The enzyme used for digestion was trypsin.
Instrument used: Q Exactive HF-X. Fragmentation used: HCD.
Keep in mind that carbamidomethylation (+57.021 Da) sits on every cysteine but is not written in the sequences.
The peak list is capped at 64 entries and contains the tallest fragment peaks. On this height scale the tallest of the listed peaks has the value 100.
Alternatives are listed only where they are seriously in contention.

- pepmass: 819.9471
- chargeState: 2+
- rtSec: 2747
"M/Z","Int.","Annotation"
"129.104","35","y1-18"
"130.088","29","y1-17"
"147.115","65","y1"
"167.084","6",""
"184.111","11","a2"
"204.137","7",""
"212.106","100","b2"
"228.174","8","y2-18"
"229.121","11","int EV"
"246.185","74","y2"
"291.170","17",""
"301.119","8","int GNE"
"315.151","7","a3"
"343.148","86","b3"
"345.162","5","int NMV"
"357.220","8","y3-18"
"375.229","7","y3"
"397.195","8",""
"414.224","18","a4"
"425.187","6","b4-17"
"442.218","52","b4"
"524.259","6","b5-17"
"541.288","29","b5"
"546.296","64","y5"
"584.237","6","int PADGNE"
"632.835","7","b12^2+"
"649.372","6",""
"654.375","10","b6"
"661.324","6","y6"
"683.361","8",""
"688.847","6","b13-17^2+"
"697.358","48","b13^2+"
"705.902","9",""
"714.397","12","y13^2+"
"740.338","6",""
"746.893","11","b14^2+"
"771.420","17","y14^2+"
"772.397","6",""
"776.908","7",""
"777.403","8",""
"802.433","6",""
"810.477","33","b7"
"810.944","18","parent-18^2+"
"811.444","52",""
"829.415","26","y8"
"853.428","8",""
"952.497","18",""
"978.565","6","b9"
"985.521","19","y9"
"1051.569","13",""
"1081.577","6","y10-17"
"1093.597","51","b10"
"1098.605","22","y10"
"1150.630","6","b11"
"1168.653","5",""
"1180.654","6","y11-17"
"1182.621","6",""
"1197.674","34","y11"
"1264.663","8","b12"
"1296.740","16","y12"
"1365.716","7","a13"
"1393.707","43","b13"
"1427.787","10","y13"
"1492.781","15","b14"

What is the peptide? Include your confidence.
#1 PNMVVIRPADGNEVK 0.99